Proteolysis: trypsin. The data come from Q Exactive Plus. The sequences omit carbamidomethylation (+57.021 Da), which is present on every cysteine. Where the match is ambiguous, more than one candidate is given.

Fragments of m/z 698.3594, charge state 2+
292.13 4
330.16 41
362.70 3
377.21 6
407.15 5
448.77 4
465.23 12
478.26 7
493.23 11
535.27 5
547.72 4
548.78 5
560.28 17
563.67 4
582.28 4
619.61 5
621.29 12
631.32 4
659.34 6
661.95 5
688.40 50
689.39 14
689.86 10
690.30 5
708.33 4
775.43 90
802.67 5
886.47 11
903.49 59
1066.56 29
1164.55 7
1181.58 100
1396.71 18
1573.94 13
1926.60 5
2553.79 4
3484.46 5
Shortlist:
* TLDYQSPLTTTR	almost certain
Modifications: none | Chemical formula: C60H98N16O22 | Calculated mass: 1394.7042 Da | Precursor mass error: +0.1 ppm | Intensity explained: 77% | Backbone bonds with an ion: 7 of 11
Peak annotations:
int(YQ): 292.13
b3: 330.16
y3: 377.21
int(DYQ): 407.15
a4: 465.23
y4: 478.26
b4: 493.23
y10-18^2: 582.28
b5: 621.29
y6: 688.40
b6-18: 690.30
b6: 708.33
y7: 775.43
y8-17: 886.47
y8: 903.49
y9: 1066.56
y10-17: 1164.55
y10: 1181.58